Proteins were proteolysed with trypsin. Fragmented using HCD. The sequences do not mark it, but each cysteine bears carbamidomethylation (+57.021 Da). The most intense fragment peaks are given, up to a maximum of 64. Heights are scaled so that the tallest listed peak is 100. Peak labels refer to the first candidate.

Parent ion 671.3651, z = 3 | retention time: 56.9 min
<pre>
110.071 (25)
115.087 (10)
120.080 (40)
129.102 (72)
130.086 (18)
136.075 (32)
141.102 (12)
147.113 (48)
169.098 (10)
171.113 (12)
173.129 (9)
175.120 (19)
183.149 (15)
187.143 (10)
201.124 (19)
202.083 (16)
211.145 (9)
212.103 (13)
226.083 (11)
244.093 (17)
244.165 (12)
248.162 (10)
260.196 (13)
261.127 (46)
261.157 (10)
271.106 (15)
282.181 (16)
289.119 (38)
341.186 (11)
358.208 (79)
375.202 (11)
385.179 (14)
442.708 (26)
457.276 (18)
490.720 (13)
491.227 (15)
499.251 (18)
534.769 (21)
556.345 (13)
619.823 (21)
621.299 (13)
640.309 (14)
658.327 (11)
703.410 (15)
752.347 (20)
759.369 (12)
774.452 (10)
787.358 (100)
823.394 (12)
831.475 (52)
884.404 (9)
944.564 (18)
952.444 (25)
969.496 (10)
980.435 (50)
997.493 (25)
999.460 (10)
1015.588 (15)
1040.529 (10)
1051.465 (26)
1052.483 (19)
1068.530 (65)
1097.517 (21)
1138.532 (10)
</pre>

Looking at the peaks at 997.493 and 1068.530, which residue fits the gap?
Observed 71.037, residue mass 71.037, matched to alanine (A).

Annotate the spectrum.
- 120.080: immonium F
- 129.102: y1-H2O
- 130.086: y1-NH3
- 147.113: y1
- 171.113: int(LG)
- 183.149: int(PL-CO)
- 211.145: int(PL)
- 212.103: int(PN)
- 261.157: y2
- 282.181: int(PLA)
- 341.186: y3-NH3
- 358.208: y3
- 375.202: int(GAFV)
- 385.179: b7-H2O++
- 442.708: b8++
- 457.276: y4
- 499.251: b9++
- 534.769: b10++
- 556.345: y5
- 619.823: b12++
- 640.309: b6-H2O
- 703.410: y6
- 774.452: y7
- 787.358: b7
- 831.475: y8
- 884.404: b8
- 944.564: y9
- 969.496: a9
- 997.493: b9
- 1015.588: y10
- 1040.529: a10
- 1068.530: b10

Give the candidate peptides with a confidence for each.
RSPESTEPLALGAFVVPNK (0.99)

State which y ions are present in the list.
y1, y2, y3, y4, y5, y6, y7, y8, y9 and y10.

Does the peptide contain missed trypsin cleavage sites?
The enzyme failed to cut after R1, giving a count of 1.